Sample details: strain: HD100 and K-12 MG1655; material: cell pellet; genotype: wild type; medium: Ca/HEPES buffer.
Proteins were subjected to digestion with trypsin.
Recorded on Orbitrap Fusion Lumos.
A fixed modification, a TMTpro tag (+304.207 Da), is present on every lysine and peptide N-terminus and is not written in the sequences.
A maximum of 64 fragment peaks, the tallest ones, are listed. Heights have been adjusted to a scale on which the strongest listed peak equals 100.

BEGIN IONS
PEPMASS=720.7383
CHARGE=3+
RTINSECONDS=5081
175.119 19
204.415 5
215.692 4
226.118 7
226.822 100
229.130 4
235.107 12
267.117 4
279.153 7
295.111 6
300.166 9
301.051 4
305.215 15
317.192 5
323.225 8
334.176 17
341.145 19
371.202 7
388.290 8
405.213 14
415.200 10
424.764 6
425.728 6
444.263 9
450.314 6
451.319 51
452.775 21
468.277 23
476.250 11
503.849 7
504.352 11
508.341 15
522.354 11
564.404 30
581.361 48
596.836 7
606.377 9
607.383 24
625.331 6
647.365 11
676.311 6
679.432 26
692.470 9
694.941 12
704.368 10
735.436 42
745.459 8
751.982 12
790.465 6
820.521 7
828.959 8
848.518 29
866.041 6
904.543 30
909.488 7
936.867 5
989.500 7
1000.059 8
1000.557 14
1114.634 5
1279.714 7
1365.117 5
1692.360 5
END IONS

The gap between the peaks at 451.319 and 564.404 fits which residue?
Gap 113.085: leucine or isoleucine (L/I), residue mass 113.084.

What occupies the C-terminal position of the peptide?
Lysine [K].

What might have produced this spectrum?
YLPGIM(+15.99)FNPQDIK
Confidence: very strong, 99%
Other contenders: none close

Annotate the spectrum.
intact tag: 305.22
int PQD: 341.15
int PGIM(+15.99): 415.20
y5-NH3++: 444.26
y1: 451.32
y5++: 452.78
b1: 468.28
y2: 564.40
b2: 581.36
int PGIM(+15.99)FN: 676.31
y3: 679.43
b4: 735.44
y4-NH3: 790.47
a5: 820.52
b5: 848.52
y5: 904.54

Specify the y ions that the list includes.
y1, y2, y3 and y5.

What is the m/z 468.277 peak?
That's b1 at m/z 468.277, in other words the first residue (Y), charge 1+.

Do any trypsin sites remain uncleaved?
None were missed.

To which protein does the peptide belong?
SCO1/SenC family protein (Bd0285, Q6MR16), residues 208 to 220.